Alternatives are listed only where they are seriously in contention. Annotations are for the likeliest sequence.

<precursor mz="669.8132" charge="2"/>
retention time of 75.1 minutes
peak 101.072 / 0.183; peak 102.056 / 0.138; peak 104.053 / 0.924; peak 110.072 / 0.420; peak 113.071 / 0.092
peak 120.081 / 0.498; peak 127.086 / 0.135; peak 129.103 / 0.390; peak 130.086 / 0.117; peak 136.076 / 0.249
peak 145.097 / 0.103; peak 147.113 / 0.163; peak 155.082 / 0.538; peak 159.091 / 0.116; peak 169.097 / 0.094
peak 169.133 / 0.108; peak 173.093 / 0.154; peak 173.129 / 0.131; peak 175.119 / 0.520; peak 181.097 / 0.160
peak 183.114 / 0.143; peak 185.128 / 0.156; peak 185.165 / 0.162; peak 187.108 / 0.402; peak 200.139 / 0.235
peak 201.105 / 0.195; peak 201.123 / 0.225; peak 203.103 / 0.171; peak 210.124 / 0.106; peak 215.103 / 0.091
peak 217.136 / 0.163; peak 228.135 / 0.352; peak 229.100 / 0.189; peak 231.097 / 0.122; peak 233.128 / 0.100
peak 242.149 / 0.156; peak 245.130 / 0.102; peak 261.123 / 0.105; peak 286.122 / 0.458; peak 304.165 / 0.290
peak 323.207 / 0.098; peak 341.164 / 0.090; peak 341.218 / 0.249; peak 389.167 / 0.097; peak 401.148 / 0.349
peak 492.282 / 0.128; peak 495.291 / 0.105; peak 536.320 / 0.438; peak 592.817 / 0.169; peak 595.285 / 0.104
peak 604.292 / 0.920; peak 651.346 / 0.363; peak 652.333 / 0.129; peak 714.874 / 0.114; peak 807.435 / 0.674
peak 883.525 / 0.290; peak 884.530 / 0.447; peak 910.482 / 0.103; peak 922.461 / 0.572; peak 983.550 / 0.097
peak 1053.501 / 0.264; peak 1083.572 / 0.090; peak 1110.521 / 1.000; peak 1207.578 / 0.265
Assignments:
* 175.119 = y1 +R
* 536.320 = y4 +FLT
* 651.346 = y5 +D
* 807.435 = y7 +GV
* 922.461 = y8 +N(deam)
* 1053.501 = y9 +M
* 1110.521 = y10 +G
* 1207.578 = y11 +P
* 604.292 = y11++
* 229.100 = b2 +MP
* 286.122 = b3 +G
* 595.285 = y11-H2O++
* 201.105 = a2
* 127.086 = internal PG-CO
* 155.082 = internal PG
* 187.108 = internal VD-CO
* 215.103 = internal VD
* 401.148 = internal PGMN(deam)
* 104.053 = immonium M
* 120.081 = immonium F
Peptide: MPGMN(deam)GVDFLTR (99%)
Precursor error: +0.8 ppm | Bond coverage: 8 of 11 | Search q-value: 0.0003 | Protein: histidine kinase (hsfB, Q1D1F8) | Protein positions: 71-82 | Precursor neutral mass: 1337.612 Da

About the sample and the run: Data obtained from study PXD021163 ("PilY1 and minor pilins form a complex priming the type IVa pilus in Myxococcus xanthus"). The sample was sourced from Myxococcus xanthus DK 1622. The sample: strain: DK1622 derivative. Proteins were cut into peptides with trypsin. These spectra were measured on Q Exactive.